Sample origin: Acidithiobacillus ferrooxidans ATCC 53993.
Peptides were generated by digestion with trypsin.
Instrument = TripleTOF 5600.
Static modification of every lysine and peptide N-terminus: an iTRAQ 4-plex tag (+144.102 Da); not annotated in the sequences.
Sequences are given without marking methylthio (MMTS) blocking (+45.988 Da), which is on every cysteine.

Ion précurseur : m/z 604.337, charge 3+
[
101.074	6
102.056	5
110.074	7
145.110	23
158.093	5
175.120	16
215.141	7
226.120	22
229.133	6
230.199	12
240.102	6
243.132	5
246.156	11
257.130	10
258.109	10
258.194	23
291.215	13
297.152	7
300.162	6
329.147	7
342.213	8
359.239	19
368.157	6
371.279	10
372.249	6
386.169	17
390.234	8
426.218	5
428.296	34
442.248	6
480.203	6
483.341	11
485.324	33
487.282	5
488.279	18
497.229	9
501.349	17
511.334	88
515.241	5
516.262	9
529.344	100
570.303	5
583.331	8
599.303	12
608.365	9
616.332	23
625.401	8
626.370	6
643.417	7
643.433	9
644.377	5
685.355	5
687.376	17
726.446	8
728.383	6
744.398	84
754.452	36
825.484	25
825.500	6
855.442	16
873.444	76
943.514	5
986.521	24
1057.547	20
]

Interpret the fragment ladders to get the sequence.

The uncharged mass of the precursor at m/z 604.337 (3+) is 1809.989 Da.

The y ions, taken from the C-terminus, build up from water plus a proton (19.018):
y1 175.120: +156.102 = R
y2 246.156: +71.036 = A
y3 359.239: +113.083 = L/I
y4 488.279: +129.040 = E
y5 616.332: +128.053 = Q
y6 687.376: +71.044 = A
y7 744.398: +57.022 = G
y8 873.444: +129.046 = E
y9 986.521: +113.077 = L/I
y10 1057.547: +71.026 = A
End of the y ladder to MH+: 753.45 = residues not identified by this step

b ladder as read from the N-terminus, with a proton (1.007) as the base:
b1 258.194: +257.187 = L/I with the terminal +144.10
b2 371.279: +113.085 = L/I
b3 428.296: +57.017 = G
b4 529.344: +101.048 = T
b6 754.452: +225.108 = a gap (could be P + Q, in either order)
b7 825.500: +71.048 = A

That gives LLGT{225.108}ALEGAQELAR; these steps do not settle the rest. Read L as L or I.

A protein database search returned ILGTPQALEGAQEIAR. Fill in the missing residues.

Gap 225.108 -> PQ (225.111)
Its calculated mass is 1810.007 Da, and the precursor gives 1809.989.

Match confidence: 99%
Marked peaks:
175.12,y(1)
246.16,y(2)
359.24,y(3)
488.28,y(4)
616.33,y(5)
687.38,y(6)
744.40,y(7)
873.44,y(8)
986.52,y(9)
1057.55,y(10)
258.19,b(1)
371.28,b(2)
428.30,b(3)
529.34,b(4)
754.45,b(6)
825.50,b(7)
158.09,y(1)-NH3
229.13,y(2)-NH3
342.21,y(3)-NH3
599.30,y(5)-NH3
300.16,y(5)-NH3++
855.44,y(8)-H2O
511.33,b(4)-H2O
230.20,a(1)
501.35,a(4)
243.13,internal-LE
258.11,internal-QE
297.15,internal-PQA
386.17,internal-EGAQ
102.06,immonium E
145.11,whole tag